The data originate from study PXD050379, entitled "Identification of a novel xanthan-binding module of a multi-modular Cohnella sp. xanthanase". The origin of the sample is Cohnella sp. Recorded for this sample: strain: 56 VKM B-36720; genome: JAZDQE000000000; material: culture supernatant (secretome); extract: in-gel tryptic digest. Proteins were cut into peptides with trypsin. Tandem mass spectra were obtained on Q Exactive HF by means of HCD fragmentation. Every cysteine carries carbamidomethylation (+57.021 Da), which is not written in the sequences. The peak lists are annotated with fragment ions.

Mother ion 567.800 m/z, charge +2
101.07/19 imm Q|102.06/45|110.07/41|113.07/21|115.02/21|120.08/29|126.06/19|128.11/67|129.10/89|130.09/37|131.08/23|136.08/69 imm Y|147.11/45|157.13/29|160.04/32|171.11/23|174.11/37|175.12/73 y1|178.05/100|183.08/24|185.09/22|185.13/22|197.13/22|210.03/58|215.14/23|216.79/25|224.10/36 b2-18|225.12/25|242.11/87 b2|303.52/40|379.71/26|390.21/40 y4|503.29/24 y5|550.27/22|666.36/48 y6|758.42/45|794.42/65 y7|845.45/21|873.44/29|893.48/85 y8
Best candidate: (ac)-AQVQYIGTGR
Estimated confidence: 0.65
Close rivals: (ac)-AQVQYLGTGR, 0.35